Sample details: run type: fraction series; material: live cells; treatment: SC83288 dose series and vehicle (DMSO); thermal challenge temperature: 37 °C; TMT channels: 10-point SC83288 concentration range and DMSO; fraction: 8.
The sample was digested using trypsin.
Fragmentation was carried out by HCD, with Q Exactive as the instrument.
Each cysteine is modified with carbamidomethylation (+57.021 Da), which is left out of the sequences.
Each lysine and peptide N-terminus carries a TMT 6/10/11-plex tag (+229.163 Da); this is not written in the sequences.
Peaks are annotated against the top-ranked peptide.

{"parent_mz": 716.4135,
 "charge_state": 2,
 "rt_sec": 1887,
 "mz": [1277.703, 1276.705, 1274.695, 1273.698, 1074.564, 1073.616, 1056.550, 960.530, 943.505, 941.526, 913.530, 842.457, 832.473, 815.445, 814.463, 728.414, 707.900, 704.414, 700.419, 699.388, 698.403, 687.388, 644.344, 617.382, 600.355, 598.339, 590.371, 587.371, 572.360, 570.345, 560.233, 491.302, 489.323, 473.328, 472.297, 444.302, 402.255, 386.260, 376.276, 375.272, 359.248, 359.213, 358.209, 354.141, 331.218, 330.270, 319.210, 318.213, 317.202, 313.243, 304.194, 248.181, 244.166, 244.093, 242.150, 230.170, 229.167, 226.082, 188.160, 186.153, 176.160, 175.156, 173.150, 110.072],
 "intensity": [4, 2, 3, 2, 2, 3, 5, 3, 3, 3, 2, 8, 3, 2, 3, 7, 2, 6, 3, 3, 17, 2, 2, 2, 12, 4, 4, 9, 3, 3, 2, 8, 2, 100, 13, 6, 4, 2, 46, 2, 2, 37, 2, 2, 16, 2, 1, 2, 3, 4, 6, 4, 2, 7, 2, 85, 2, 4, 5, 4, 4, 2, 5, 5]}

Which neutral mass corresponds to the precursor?
A neutral mass of 1430.812 Da follows from (m/z − 1.00728) × 2.

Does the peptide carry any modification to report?
No, none to report.

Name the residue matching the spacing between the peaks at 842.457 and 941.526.
The residue mass of valine (V) is 99.068, which matches the gap of 99.069.

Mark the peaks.
376.276 -> y(1), 491.302 -> y(2), 590.371 -> y(3), 704.414 -> y(4), 832.473 -> y(5), 960.530 -> y(6), 1073.616 -> y(7), 359.213 -> b(1), 472.297 -> b(2), 600.355 -> b(3), 728.414 -> b(4), 842.457 -> b(5), 941.526 -> b(6), 1056.550 -> b(7), 359.248 -> y(1)-NH3, 687.388 -> y(4)-NH3, 814.463 -> y(5)-H2O, 815.445 -> y(5)-NH3, 943.505 -> y(6)-NH3, 331.218 -> a(1), 444.302 -> a(2), 572.360 -> a(3), 700.419 -> a(4), 913.530 -> a(6), 707.900 -> precursor-NH3 2+, 230.170 -> whole tag

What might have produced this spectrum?
1. EIQQNVDK (99%)